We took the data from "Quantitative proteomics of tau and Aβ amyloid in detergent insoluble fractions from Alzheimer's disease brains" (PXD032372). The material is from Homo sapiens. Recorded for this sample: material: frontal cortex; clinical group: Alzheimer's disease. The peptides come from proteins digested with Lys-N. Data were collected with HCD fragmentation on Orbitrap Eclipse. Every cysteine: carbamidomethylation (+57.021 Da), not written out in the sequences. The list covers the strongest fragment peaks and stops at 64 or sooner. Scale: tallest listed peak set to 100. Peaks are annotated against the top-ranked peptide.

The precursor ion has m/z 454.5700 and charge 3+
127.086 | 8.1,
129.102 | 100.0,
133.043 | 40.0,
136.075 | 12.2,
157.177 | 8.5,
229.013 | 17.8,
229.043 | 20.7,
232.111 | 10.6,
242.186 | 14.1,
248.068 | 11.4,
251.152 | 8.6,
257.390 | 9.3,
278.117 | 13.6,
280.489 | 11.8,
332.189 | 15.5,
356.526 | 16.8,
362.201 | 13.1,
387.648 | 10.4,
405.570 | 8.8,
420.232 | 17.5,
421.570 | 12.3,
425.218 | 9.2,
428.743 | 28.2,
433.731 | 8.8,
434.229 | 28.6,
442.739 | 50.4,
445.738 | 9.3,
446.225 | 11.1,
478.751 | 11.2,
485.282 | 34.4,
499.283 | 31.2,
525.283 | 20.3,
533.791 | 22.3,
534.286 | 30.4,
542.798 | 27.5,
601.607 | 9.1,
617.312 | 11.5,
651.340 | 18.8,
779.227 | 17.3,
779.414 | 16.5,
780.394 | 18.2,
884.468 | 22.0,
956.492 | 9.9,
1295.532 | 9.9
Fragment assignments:
y2: 278.117
y10++: 617.312
b7: 884.468
b7++: 442.739
b8++: 499.283
b9++: 542.798
b7-H2O++: 433.731
b7-NH3++: 434.229
b9-H2O++: 533.791
b9-NH3++: 534.286
C(cam) immonium: 133.043
Y immonium: 136.075
Sequence: KYTRPTHLSCV
Confidence: 90%
Next best: none
Modified residues: only the fixed ones | Formula: C59H96N18O17S | Calculated monoisotopic mass: 1360.6922 Da | Precursor error: -2.9 ppm | Cleavages seen: 4 of 10 | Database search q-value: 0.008 | Protein's organism: Homo sapiens | Order not fixed by the main ion series: Y2-H7, C10-V11